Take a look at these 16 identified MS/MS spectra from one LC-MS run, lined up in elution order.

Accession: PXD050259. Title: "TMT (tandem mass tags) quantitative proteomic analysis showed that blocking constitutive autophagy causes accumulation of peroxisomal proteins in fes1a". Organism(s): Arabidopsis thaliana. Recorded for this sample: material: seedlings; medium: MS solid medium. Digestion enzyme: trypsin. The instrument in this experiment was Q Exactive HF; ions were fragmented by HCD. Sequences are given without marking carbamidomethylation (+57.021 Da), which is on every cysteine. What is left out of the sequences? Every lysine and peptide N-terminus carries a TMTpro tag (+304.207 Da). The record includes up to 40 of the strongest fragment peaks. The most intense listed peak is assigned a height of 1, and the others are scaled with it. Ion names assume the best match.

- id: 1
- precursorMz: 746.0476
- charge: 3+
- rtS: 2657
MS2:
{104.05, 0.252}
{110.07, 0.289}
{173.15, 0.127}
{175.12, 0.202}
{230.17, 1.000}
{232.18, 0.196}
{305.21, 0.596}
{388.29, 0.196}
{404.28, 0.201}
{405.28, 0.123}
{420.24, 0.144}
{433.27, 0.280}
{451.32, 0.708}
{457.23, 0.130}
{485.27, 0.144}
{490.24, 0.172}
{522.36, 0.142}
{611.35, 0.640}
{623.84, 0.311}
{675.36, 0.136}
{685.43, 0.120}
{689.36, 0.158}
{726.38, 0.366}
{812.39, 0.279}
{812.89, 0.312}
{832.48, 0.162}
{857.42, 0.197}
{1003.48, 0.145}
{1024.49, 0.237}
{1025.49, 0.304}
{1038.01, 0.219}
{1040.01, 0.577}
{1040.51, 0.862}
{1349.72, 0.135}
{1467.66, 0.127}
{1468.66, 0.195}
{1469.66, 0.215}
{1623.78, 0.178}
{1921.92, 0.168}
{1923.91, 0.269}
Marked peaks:
451.32,y1
611.35,y2
726.38,y3
857.42,y4
433.27,b1
623.84,b9++
689.36,b10++
1623.78,b12
812.39,b12++
685.43,b3-NH3
405.28,a1
104.05,Imm-M
305.21,cleaved tag
812.89,b12++ iso1
Peptide call: QLREETGAGMMDCK via the M+2 peak
Certainty: 0.90
Next best: n/a

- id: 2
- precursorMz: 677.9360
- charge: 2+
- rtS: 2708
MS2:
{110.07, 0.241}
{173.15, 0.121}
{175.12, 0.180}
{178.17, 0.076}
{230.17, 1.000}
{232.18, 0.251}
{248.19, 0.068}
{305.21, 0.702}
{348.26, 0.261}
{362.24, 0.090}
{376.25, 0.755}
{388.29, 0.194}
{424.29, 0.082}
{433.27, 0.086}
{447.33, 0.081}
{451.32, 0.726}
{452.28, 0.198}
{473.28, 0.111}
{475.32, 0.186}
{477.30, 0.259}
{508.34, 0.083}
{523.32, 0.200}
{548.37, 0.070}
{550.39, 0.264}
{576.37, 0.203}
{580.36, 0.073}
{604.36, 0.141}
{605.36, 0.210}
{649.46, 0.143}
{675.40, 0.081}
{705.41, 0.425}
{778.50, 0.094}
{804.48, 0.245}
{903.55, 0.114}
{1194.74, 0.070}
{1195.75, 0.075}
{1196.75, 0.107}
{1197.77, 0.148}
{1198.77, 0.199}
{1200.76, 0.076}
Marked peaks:
451.32,y1
550.39,y2
649.46,y3
778.50,y4
376.25,b1
477.30,b2
576.37,b3
705.41,b4
804.48,b5
903.55,b6
348.26,a1
548.37,a3
305.21,cleaved tag
Peptide call: ATVEVVK via the M+1 peak
Certainty: 0.99
Next best: n/a

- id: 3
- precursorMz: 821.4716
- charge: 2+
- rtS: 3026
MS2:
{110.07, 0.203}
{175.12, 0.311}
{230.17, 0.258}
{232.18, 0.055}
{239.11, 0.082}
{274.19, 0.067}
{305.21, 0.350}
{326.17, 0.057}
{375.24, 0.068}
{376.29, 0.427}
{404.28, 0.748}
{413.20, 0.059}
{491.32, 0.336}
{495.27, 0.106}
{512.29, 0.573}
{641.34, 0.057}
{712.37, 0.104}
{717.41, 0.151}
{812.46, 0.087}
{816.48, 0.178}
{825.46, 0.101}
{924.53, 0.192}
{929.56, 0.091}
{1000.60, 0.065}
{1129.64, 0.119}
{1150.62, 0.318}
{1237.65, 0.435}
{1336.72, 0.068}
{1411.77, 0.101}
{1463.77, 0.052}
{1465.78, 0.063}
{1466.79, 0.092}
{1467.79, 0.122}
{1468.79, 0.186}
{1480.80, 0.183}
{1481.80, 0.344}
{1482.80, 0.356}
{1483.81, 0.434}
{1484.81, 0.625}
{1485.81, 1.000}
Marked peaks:
175.12,y1
274.19,y2
375.24,y3
512.29,y4
641.34,y5
712.37,y6
825.46,y7
924.53,y8
1150.62,y10
1237.65,y11
404.28,b1
491.32,b2
717.41,b4
816.48,b5
929.56,b6
1000.60,b7
1129.64,b8
495.27,y4-NH3
376.29,a1
812.46,prec-NH3++
239.11,internal HT
326.17,internal PEV
413.20,internal SPEV
110.07,Imm-H
305.21,cleaved tag
Peptide call: VSPEVIAEHTVR via the M+1 peak
Certainty: 0.99
Next best: n/a

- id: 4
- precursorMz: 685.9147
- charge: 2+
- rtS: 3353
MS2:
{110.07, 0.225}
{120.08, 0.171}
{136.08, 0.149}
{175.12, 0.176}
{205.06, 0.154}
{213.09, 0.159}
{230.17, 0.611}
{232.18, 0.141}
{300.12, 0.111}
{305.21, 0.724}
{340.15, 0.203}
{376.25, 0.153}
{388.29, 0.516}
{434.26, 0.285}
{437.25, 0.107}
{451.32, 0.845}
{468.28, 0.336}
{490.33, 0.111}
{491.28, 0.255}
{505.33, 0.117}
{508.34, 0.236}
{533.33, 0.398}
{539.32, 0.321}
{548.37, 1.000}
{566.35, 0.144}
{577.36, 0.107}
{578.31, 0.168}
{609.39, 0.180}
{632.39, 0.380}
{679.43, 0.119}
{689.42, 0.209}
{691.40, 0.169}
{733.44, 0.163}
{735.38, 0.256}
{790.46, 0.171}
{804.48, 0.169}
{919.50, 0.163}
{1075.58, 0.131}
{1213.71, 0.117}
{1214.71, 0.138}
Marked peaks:
451.32,y1
566.35,y2
679.43,y3
376.25,b1
491.28,b2
578.31,b3
691.40,b4
804.48,b5
919.50,b6
305.21,cleaved tag
Peptide call: ADSLLDK via the M+1 peak
Certainty: 0.99
Next best: n/a

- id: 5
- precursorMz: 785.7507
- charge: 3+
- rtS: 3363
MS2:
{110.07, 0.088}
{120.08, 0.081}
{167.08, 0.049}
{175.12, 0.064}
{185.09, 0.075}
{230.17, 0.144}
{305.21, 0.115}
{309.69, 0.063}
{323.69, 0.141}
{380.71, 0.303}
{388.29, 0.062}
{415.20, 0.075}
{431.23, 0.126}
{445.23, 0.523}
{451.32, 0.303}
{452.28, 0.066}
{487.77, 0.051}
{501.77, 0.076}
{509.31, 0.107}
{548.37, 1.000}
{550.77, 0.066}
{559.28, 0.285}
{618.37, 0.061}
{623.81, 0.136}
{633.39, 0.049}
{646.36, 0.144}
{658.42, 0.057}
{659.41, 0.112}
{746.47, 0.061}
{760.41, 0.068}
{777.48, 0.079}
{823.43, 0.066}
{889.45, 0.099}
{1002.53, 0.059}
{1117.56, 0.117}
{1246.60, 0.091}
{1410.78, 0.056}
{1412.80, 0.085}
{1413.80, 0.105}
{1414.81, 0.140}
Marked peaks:
451.32,y1
548.37,y2
777.48,y4
452.28,b1
509.31,b2
646.36,b3
323.69,b3++
760.41,b4
380.71,b4++
889.45,b5
445.23,b5++
1002.53,b6
501.77,b6++
1117.56,b7
559.28,b7++
1246.60,b8
623.81,b8++
658.42,y3-H2O
659.41,y3-NH3
550.77,b7-NH3++
618.37,a3
167.08,internal PS-H2O
185.09,internal PS
110.07,Imm-H
120.08,Imm-F
305.21,cleaved tag
Peptide call: FGHNEIDEPSFTQPK via the M+1 peak
Certainty: 0.99
Next best: n/a

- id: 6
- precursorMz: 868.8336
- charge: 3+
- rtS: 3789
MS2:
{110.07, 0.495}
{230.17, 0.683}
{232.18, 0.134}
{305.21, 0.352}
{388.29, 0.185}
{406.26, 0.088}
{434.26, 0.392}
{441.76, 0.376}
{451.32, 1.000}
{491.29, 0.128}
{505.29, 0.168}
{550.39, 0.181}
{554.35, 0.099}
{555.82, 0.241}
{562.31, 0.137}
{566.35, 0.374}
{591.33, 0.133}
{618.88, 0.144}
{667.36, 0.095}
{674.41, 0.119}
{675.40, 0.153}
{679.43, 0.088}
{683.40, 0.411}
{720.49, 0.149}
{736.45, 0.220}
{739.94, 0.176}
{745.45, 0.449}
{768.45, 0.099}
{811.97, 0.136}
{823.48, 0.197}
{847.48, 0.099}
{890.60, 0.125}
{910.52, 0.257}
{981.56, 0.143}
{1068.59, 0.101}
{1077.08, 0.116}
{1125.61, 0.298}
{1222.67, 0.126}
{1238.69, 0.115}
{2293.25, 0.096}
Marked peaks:
451.32,y1
566.35,y2
679.43,y3
736.45,y4
823.48,y5
910.52,y6
981.56,y7
1068.59,y8
1125.61,y9
1238.69,y10
434.26,b1
505.29,b2
562.31,b3
675.40,b4
554.35,b5++
618.88,b6++
683.40,b7++
739.94,b8++
768.45,b9++
811.97,b10++
847.48,b11++
1077.08,b16++
406.26,a1
305.21,cleaved tag
Peptide call: EAGLKEEIGSASSGIDK via the M+1 peak
Certainty: 0.99
Next best: n/a

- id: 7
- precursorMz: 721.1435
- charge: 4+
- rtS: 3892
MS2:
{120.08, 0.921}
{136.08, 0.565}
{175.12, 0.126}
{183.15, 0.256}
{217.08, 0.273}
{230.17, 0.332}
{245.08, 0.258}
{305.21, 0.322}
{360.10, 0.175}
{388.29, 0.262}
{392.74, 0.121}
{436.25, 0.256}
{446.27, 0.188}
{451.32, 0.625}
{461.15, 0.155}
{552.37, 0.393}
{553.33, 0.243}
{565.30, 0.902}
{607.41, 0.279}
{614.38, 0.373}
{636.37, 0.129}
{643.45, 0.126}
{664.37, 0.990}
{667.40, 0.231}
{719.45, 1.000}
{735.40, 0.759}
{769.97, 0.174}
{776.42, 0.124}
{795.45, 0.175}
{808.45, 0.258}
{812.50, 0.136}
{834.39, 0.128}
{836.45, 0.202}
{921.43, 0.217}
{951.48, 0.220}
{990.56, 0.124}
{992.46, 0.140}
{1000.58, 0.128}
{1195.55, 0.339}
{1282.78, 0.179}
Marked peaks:
451.32,y1
552.37,y2
667.40,y3
795.45,y4
614.38,y5++
719.45,y7++
769.97,y8++
436.25,b1
565.30,b2
664.37,b3
735.40,b4
836.45,b5
951.48,b6
1195.55,b8
636.37,a3
808.45,a5
217.08,internal TD
245.08,internal DE
360.10,internal DED
461.15,internal TDED
643.45,internal PIK
120.08,Imm-F
305.21,cleaved tag
Peptide call: MEVATDEDFTPIKQDTK via the M+1 peak
Certainty: 0.99
Next best: n/a

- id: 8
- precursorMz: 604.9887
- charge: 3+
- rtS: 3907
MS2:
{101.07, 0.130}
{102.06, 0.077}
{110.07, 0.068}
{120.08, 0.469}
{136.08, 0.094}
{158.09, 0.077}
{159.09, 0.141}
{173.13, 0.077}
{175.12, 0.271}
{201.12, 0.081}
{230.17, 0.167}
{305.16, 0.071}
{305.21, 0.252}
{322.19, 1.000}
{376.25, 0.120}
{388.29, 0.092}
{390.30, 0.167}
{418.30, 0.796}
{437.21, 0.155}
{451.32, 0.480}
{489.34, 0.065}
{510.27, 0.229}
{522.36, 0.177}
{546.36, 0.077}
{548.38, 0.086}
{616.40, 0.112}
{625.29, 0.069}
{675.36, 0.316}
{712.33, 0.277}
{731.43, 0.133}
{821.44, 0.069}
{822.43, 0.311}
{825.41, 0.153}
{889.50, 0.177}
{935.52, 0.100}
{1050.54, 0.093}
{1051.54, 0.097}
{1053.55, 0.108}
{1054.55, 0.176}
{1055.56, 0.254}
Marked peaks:
175.12,y1
510.27,y4
625.29,y5
712.33,y6
825.41,y7
418.30,b1
616.40,b3
731.43,b4
158.09,y1-NH3
390.30,a1
101.07,Imm-Q
120.08,Imm-F
305.21,cleaved tag
Peptide call: LPTDQQISDSFTR via the M+1 peak
Certainty: 0.95
Next best: n/a

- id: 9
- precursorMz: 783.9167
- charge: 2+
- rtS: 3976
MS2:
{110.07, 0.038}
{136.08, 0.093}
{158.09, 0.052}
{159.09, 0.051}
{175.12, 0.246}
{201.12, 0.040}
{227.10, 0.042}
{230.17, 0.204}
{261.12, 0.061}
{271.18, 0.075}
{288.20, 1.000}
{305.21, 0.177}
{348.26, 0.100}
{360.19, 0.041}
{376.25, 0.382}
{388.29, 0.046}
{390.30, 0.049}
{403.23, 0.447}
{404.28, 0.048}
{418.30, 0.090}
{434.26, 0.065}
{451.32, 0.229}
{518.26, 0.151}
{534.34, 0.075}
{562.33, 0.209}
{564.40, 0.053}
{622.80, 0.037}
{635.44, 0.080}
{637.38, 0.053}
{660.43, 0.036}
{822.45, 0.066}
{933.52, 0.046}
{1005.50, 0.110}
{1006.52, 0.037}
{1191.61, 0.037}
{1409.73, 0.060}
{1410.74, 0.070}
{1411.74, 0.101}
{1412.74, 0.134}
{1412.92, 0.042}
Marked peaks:
175.12,y1
288.20,y2
403.23,y3
518.26,y4
1005.50,y8
376.25,b1
562.33,b2
822.45,b4
158.09,y1-NH3
271.18,y2-NH3
348.26,a1
534.34,a2
261.12,internal PY
360.19,internal PYV
136.08,Imm-Y
159.09,Imm-W
305.21,cleaved tag
Peptide call: AWPYVQN[+0.9840]DLR
Certainty: 0.99
Next best: n/a

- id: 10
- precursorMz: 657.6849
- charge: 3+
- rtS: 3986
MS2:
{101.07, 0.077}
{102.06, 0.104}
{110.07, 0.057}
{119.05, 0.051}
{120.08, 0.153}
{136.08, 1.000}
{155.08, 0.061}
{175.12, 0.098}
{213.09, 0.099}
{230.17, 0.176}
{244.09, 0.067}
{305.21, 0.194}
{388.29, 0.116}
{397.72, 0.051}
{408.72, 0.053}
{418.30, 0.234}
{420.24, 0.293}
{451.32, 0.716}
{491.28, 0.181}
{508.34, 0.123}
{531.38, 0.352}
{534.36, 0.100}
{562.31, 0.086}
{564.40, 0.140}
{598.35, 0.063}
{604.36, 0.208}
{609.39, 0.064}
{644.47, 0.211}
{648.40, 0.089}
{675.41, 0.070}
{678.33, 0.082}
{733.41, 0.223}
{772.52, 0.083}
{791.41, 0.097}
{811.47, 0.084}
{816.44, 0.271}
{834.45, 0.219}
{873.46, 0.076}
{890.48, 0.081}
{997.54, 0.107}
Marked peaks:
451.32,y1
598.35,y2
420.24,b1
491.28,b2
604.36,b3
733.41,b4
834.45,b5
534.36,y2-CH4SO
648.40,y3-CH4SO
811.47,y4-CH4SO
816.44,b5-H2O
102.06,Imm-E
136.08,Imm-Y
305.21,cleaved tag
Peptide call: N[+0.9840]ALETYVYNM[+15.9949]K
Certainty: 0.98
Next best: n/a

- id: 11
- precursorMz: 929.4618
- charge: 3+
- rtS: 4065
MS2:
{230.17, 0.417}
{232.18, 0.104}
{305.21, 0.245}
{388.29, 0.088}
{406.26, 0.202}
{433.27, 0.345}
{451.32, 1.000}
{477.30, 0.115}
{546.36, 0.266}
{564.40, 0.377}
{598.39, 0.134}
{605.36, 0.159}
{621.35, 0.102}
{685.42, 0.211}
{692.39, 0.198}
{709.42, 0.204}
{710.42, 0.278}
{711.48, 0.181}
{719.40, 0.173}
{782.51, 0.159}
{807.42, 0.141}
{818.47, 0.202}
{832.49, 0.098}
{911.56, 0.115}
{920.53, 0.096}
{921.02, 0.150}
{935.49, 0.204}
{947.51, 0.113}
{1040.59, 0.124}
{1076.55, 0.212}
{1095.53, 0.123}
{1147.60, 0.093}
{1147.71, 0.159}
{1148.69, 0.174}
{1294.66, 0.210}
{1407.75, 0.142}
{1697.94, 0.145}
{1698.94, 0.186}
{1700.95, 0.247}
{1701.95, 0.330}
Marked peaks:
451.32,y1
598.39,y2
685.42,y3
832.49,y4
621.35,b4
692.39,b5
807.42,b6
305.21,cleaved tag
Peptide call: GTGTAN[+0.9840]QCPTIDGGSETFSFK via the M+2 peak
Certainty: 0.90
Next best: n/a

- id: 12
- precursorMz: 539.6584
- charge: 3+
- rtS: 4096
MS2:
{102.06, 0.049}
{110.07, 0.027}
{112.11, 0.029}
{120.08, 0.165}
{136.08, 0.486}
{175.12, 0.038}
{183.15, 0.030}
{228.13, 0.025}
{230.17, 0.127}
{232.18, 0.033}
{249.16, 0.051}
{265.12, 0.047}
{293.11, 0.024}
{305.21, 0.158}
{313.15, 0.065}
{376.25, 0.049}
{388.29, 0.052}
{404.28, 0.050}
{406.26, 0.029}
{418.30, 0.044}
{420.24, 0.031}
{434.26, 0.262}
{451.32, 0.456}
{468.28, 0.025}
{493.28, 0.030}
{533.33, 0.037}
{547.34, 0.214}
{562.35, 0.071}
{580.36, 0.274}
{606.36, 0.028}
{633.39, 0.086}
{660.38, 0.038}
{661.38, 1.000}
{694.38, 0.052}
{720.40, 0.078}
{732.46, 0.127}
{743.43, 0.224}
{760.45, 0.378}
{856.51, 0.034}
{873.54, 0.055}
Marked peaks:
451.32,y1
580.36,y2
743.43,y3
856.51,y4
434.26,b1
547.34,b2
661.38,b3
760.45,b4
873.54,b5
562.35,y2-H2O
406.26,a1
633.39,a3
732.46,a4
228.13,internal LN
265.12,internal YE-CO
293.11,internal YE
102.06,Imm-E
136.08,Imm-Y
305.21,cleaved tag
Peptide call: ELNVLYEK via the M+1 peak
Certainty: 0.99
Next best: n/a

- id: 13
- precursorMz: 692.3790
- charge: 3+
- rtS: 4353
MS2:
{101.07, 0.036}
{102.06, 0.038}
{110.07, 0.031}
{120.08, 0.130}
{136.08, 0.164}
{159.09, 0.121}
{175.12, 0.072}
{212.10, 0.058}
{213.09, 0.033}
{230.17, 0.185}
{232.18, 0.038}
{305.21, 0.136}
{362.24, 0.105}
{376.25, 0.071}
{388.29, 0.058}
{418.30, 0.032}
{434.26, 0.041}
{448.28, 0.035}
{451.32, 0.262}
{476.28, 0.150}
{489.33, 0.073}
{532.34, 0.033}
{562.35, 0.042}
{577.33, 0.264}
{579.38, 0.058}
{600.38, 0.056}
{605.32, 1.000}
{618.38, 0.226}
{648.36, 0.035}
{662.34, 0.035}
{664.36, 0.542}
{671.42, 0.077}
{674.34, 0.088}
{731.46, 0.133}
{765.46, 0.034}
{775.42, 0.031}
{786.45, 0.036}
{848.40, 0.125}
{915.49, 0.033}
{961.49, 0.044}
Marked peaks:
175.12,y1
600.38,y6
671.42,y7
786.45,y8
915.49,y9
376.25,b1
489.33,b2
618.38,b3
731.46,b4
102.06,Imm-E
305.21,cleaved tag
Peptide call: AIELPNAM[+15.9949]EN[+0.9840]AGAALIR
Certainty: 0.98
Next best: n/a

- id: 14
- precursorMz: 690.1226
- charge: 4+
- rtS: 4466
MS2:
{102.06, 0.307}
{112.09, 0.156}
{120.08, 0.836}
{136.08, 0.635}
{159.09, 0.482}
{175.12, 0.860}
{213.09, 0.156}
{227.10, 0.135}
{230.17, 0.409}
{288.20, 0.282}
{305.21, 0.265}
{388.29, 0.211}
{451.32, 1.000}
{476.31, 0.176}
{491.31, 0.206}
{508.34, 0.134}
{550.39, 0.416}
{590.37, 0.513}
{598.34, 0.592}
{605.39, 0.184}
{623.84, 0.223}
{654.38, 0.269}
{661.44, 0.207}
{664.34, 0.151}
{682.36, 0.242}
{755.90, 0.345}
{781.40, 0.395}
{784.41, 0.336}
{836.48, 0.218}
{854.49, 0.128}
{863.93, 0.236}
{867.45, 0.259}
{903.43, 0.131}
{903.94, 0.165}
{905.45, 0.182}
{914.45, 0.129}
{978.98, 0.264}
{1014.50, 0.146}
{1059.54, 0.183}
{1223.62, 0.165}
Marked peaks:
175.12,y1
623.84,y11++
781.40,y13++
903.43,y15++
476.31,b3++
598.34,b5++
755.90,b7++
784.41,b8++
1059.54,y9-NH3
102.06,Imm-E
112.09,Imm-R-NH3
159.09,Imm-W
305.21,cleaved tag
903.94,y15++ iso1
Peptide call: KVDEDWEGISSSLEEIRR via the M+1 peak
Certainty: 0.85
Next best: n/a

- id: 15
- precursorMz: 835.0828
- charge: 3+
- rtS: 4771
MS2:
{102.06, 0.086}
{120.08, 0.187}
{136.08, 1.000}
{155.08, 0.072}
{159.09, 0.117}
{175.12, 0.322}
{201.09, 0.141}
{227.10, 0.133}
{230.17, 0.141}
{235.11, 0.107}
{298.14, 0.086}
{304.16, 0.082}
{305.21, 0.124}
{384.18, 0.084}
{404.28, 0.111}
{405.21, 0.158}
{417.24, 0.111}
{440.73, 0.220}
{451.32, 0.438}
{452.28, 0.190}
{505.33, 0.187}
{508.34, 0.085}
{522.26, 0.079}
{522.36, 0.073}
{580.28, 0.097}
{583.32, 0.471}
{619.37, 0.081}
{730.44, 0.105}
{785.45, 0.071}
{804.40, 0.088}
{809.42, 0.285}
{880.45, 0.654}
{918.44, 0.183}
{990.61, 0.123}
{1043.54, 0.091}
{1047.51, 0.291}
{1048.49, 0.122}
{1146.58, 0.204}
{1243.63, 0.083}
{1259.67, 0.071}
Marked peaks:
175.12,y1
304.16,y2
417.24,y3
804.40,y6
918.44,y7
452.28,b1
583.32,b2
809.42,b4
880.45,b5
201.09,internal EA
227.10,internal PE
235.11,internal AY
298.14,internal PEA
102.06,Imm-E
120.08,Imm-F
136.08,Imm-Y
305.21,cleaved tag
Peptide call: FMPEAYAELVENCNILER via the M+1 peak
Certainty: 0.98
Next best: n/a

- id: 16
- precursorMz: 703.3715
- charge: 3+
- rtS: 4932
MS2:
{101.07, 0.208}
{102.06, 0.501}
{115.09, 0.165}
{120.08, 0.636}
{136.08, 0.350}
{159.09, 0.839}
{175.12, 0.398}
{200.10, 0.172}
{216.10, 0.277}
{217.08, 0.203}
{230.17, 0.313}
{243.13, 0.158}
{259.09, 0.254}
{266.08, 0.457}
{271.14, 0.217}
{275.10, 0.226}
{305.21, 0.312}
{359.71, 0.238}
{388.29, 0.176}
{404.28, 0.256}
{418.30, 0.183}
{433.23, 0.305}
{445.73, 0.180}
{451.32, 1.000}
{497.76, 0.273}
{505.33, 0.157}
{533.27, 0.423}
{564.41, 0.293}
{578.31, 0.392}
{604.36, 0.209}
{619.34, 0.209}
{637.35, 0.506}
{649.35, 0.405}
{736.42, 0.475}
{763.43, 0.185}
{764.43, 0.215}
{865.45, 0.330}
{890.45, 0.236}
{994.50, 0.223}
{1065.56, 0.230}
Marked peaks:
637.35,b4
736.42,b5
865.45,b6
994.50,b7
1065.56,b8
216.10,y2-H2O
217.08,y2-NH3
619.34,b4-H2O
101.07,Imm-Q
102.06,Imm-E
305.21,cleaved tag
Peptide call: SASSVEEALEIAQAALQS
Certainty: 0.90
Next best: n/a